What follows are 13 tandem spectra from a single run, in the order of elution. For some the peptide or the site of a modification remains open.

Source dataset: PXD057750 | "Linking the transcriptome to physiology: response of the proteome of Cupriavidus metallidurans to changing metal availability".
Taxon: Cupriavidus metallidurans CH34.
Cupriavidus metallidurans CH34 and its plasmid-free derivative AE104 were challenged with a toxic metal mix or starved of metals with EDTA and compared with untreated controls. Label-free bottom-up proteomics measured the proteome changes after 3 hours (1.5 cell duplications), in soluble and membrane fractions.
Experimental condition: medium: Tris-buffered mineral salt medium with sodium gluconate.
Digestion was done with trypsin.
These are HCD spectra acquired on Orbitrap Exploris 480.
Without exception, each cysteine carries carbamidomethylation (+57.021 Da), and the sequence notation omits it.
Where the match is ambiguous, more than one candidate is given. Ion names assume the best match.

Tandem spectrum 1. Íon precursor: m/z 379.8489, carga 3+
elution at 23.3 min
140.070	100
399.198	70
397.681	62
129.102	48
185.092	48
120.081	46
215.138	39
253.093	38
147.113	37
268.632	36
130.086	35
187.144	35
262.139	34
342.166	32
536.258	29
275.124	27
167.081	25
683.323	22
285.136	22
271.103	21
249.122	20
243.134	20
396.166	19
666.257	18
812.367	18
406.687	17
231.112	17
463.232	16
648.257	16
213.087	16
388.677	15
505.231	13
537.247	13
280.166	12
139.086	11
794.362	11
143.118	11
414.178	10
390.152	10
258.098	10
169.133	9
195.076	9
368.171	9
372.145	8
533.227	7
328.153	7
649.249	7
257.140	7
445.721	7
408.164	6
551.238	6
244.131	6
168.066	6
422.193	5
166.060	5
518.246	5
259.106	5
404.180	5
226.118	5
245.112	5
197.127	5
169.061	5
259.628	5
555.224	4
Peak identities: none
Possible sequences: unidentified
Neutral mass: 1136.525 Da

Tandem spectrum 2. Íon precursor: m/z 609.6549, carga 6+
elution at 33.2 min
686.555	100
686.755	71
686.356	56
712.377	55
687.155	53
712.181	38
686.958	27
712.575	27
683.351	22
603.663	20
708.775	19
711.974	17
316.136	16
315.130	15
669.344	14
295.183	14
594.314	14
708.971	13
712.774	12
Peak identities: none
Possible sequences: unknown
Neutral mass: 3651.886 Da

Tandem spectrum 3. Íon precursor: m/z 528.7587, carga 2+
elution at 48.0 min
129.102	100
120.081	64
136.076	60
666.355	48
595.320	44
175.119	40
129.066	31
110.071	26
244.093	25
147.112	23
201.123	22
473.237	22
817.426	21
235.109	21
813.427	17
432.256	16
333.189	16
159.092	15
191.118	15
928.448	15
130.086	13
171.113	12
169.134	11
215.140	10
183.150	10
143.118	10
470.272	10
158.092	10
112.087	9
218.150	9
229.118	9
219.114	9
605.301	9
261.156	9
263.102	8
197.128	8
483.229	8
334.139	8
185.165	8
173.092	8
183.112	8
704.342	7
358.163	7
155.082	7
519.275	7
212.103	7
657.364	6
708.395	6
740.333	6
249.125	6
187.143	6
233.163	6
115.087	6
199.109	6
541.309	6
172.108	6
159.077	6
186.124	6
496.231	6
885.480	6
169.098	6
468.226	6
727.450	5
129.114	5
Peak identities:
112.09  immonium R-NH3
120.08  immonium F
129.10  y1-H2O
129.11  immonium R
130.09  y1-NH3
136.08  immonium Y
147.11  y1
201.12  y2-NH3
218.15  y2
496.23  y4
928.45  y7
Possible sequences:
1) QFREDYAK, probability 65%
Neutral mass: 1055.503 Da

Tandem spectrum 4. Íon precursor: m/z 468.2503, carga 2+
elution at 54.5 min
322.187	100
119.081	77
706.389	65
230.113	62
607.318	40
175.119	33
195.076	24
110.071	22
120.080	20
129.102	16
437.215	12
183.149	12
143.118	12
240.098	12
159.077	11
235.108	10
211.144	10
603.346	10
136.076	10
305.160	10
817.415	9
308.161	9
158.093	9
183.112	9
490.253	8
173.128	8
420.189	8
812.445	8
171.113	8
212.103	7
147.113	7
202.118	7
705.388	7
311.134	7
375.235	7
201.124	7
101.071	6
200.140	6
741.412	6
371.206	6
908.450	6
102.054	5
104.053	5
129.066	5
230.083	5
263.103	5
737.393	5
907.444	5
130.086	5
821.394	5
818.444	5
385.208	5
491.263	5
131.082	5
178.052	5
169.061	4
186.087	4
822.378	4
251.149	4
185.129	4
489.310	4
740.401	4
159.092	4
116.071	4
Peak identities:
101.07  immonium Q
120.08  immonium F
143.12  internal GI-CO
158.09  y1-NH3
171.11  internal GI
175.12  y1
202.12  a2
212.10  b2-H2O
230.11  b2
235.11  internal DF-CO
263.10  internal DF
305.16  y2-NH3
322.19  y2
385.21  internal VGID
420.19  y3-NH3
437.22  y3
607.32  y5
706.39  y6
817.42  y7-NH3
Possible sequences:
1) TQVGIDFR, probability 90%
Calculated mass: 934.4872 Da; Precursor error: -1.3 ppm; Intensity explained: 52%; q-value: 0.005; Organism: Cupriavidus metallidurans; Neutral mass: 934.486 Da

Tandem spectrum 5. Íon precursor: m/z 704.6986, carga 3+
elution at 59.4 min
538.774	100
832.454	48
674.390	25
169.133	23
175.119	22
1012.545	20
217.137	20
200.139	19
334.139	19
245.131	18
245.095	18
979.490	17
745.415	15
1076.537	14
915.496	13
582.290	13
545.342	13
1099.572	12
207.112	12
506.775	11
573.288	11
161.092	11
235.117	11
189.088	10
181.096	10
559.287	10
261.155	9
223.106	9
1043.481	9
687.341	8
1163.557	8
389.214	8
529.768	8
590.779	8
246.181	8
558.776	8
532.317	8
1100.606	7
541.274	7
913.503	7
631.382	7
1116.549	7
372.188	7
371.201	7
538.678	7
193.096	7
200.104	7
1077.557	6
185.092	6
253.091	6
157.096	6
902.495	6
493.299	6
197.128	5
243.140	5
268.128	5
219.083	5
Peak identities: none
Possible sequences: not identified
Neutral mass: 2111.074 Da

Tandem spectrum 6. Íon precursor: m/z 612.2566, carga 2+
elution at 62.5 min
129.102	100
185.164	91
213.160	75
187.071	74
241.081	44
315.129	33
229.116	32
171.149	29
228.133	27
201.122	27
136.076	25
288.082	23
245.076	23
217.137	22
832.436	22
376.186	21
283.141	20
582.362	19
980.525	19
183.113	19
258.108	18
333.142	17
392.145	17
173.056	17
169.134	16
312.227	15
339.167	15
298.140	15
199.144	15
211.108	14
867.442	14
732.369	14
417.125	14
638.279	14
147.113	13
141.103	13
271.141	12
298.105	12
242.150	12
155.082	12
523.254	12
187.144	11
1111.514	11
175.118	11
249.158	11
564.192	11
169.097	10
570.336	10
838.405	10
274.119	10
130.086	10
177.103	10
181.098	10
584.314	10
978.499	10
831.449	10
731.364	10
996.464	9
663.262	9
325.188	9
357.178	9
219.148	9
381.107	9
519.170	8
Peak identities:
173.06  b2
187.07  y2-H2O
288.08  b3
315.13  y3-H2O
333.14  y3
417.13  b4
564.19  b5
663.26  b6
Possible sequences:
1) GDDEFVEVQEG, probability 85%
Calculated mass: 1222.4990 Da; Precursor error: -0.3 ppm; Intensity explained: 16%; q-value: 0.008; Organism: Cupriavidus metallidurans; Neutral mass: 1222.499 Da

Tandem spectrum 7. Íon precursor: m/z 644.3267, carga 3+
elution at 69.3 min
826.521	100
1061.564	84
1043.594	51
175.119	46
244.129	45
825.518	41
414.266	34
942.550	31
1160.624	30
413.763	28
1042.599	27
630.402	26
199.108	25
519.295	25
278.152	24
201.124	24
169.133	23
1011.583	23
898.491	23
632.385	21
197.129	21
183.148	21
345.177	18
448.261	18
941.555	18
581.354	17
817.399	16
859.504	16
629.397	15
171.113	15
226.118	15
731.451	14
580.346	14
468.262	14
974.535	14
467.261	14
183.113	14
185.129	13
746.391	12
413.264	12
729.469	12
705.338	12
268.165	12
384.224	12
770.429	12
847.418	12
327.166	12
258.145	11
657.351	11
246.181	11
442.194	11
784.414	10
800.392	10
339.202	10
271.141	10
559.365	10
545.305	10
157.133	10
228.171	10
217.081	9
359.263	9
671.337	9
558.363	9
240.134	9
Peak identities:
157.13  a2
175.12  y1
185.13  b2
545.31  y5
705.34  y6
817.40  y18²⁺
847.42  y8
Possible sequences:
1) IALGGDSAGGTLAAACAVEAR, probability 80%
Neutral mass: 1929.958 Da

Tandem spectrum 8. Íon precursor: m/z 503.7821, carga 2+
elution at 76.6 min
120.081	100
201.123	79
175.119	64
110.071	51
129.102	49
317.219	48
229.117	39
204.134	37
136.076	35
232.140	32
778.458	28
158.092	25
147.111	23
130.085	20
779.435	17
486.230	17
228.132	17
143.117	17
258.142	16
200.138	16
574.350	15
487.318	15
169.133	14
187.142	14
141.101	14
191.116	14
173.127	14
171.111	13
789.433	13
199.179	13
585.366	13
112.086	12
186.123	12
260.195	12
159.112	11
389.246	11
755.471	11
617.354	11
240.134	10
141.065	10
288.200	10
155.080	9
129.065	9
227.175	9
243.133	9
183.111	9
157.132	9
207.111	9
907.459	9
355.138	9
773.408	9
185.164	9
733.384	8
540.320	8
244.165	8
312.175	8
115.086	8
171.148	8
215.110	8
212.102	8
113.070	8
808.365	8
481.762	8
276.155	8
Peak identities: none
Possible sequences: no confident match
Neutral mass: 1005.550 Da

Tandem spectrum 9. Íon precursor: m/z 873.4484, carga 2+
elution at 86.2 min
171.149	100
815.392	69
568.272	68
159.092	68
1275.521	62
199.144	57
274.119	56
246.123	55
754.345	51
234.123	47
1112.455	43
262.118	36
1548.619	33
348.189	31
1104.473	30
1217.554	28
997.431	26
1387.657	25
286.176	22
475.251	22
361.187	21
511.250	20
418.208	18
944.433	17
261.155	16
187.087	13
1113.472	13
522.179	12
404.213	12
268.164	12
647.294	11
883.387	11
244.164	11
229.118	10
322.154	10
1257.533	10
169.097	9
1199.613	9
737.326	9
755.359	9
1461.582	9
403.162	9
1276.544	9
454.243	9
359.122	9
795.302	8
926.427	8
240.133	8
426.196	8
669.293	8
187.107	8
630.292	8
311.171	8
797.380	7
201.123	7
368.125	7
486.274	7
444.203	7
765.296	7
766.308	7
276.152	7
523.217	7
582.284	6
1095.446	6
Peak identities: none
Possible sequences: none found
Neutral mass: 1744.882 Da
Seems to contain ions of: NFVGILCEPAGDAGAEK, 2+, precursor 874.42. Ions: b2 262.12, b3 361.19, y4 404.21, b4 418.21, y5 475.25, y9 815.39, y10 944.43, y12 1217.55, y14 1387.66

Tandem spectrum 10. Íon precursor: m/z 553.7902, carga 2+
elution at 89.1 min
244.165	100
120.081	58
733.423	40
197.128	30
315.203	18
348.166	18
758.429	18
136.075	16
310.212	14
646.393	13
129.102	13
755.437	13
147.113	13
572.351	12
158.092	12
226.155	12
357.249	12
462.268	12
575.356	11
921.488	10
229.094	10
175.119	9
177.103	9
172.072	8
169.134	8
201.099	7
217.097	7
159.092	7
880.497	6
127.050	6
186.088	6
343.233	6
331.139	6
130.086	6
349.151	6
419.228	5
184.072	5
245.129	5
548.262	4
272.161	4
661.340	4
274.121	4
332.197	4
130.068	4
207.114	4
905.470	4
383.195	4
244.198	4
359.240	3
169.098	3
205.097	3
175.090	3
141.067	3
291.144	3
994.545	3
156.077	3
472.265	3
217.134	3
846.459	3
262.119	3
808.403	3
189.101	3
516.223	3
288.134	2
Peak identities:
136.08  immonium Y
158.09  a2
159.09  immonium W
175.12  y1
186.09  b2
331.14  b3-H2O
349.15  b3
572.35  y5
758.43  y6
921.49  y7
Possible sequences:
1) NAYWGNLLR, probability 70%
Neutral mass: 1105.566 Da

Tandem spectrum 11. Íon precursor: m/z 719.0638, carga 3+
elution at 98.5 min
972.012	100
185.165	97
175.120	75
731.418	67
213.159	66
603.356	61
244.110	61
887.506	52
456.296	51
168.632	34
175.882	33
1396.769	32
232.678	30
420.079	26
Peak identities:
175.12  y1
185.17  a2
213.16  b2
456.30  y4
603.36  y5
731.42  y6
887.51  y8
972.01  y17²⁺
Possible sequences:
1) IVFDRPIGQNQGVQFPIAR, probability 90%
Calculated mass: 2154.1698 Da; Precursor error: -0.1 ppm; Intensity explained: 72%; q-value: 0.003; Organism: Cupriavidus metallidurans; Neutral mass: 2154.170 Da

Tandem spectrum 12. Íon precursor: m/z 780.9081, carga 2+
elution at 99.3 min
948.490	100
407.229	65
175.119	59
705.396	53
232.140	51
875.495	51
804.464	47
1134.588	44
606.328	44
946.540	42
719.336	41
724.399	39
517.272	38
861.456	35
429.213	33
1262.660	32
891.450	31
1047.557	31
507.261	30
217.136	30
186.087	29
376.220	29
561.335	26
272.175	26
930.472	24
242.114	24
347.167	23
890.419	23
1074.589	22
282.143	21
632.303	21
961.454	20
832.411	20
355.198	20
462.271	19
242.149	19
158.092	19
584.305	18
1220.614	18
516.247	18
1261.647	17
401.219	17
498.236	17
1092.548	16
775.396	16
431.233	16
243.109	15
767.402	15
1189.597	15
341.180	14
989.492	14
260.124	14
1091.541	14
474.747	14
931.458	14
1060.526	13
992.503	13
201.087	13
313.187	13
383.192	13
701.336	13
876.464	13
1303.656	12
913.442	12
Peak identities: none
Possible sequences: unidentified
Neutral mass: 1559.802 Da

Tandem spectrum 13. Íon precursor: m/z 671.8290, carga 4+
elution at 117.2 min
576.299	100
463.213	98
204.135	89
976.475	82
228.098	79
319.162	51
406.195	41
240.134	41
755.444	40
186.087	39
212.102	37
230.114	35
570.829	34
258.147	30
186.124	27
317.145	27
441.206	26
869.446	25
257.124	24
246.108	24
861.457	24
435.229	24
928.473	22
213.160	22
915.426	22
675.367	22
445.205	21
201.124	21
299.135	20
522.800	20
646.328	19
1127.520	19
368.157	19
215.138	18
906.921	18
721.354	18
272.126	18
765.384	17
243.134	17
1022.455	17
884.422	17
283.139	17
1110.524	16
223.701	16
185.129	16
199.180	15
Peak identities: none
Possible sequences: none found
Neutral mass: 2683.287 Da